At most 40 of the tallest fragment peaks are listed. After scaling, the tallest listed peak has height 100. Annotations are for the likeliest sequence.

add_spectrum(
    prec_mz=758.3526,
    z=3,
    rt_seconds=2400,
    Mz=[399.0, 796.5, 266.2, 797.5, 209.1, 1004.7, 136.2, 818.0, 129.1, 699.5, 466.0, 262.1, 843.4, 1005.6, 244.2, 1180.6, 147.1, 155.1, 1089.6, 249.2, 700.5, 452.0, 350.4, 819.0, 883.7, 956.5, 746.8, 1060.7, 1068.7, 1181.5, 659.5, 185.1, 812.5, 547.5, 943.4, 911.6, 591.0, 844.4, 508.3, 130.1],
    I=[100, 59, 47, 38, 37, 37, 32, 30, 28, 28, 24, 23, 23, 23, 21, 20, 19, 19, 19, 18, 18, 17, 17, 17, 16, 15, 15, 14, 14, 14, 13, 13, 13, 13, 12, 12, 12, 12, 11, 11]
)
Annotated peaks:
  147.1 y1
  262.1 y2
  843.4 y7
  956.5 y8
  818.0 y14++
  883.7 y15++
  1004.7 y17++
  1068.7 y18++
  266.2 b2
  508.3 b4
  466.0 b8++
  659.5 b11++
  129.1 y1-H2O
  244.2 y2-H2O
  249.2 b2-NH3
  547.5 y9++ or b9++
  591.0 y10++ or b10++
  1180.6 y10 or b10
  136.2 Imm-Y
  844.4 y7 isotope
Candidate: HQLEMPGHYSHLAAFYEDK
Match confidence: 0.99
Formula: C103H145N27O30S | Theoretical neutral mass: 2272.0371 Da | Mass error: -0.5 ppm | Matched intensity: 46% | Bonds covered: 9 of 18 | Species: Homo sapiens | Neutral mass: 2272.036 Da

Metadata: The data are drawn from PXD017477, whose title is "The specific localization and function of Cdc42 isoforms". The sample was obtained from Homo sapiens. Conditions of this sample: strain: HEK; material: cell lysate; extract: GFP-Trap immunoprecipitation, on-bead trypsin/LysC digest; time: 2 days after transfection. Proteins were subjected to digestion with trypsin. Instrument: Orbitrap Fusion, HCD. Fragment m/z values are accurate only to about 0.5.